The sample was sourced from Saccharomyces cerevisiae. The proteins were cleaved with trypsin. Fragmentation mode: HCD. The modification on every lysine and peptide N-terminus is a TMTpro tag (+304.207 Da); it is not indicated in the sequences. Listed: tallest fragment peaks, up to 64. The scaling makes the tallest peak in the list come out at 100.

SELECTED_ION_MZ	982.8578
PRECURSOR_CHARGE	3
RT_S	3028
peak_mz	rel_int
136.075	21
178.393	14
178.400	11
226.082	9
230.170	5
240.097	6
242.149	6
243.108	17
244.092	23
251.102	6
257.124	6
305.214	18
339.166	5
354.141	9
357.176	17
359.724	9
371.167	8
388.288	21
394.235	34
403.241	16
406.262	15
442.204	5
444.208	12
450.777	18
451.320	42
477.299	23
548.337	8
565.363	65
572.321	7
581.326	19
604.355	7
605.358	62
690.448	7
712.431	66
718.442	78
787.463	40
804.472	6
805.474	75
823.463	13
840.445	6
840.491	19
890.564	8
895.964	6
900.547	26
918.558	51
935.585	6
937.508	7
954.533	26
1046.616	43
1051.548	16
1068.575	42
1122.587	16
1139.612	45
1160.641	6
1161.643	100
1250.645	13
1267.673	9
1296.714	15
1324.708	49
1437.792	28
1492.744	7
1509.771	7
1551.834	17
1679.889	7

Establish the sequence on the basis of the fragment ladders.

From precursor m/z 982.8578 and charge 3+, the neutral mass comes to 2945.552 Da.

We read the y series from the C-terminus, starting from water plus a proton (19.018):
y1 451.320: +432.302 = K(+304.21)
y2 565.363: +114.043 = N
y3 712.431: +147.068 = F
y4 840.491: +128.060 = Q
y5 954.533: +114.042 = N
y6 1068.575: +114.042 = N
y7 1139.612: +71.037 = A
y8 1267.673: +128.061 = Q
y10 1509.771: +242.098 = a gap (could be N + Q, in either order)
Spacing between the final y ion and MH+: 1436.79 = an unassigned stretch

The b series goes from the N-terminus, and its starting value is a proton (1.007):
b1 406.262: +405.255 = T with the terminal +304.21
b2 477.299: +71.037 = A
b3 605.358: +128.059 = Q
b4 718.442: +113.084 = L/I
b5 805.474: +87.032 = S
b6 918.558: +113.084 = L/I
b7 1046.616: +128.058 = Q
b8 1161.643: +115.027 = D
b9 1324.708: +163.065 = Y
b10 1437.792: +113.084 = L/I
b11 1551.834: +114.042 = N
b12 1679.889: +128.055 = Q

The match is TAQLSLQDYLNQQANNQFNK (calculated mass 2945.549 Da). The steps do not tell L from I, so the letters chosen there are not shown by the ladders.

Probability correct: 99%
Ion assignments:
136.075  imm Y
242.149  int(QL)
243.108  int(NQ)
244.092  int(QD)
257.124  int(QQ)
305.214  whole tag
357.176  int(LQD)
371.167  int(NQQ)
406.262  b1
442.204  int(NQQA)
444.208  int(SLQD)
451.320  y1
477.299  b2
548.337  y2-NH3
565.363  y2
605.358  b3
690.448  a4
712.431  y3
718.442  b4
787.463  b5-H2O
805.474  b5
823.463  y4-NH3
840.491  y4
890.564  a6
900.547  b6-H2O
918.558  b6
937.508  y5-NH3
954.533  y5
1046.616  b7
1051.548  y6-NH3
1068.575  y6
1122.587  y7-NH3
1139.612  y7
1161.643  b8
1250.645  y8-NH3
1267.673  y8
1296.714  a9
1324.708  b9
1437.792  b10
1492.744  y10-NH3
1509.771  y10
1551.834  b11
1679.889  b12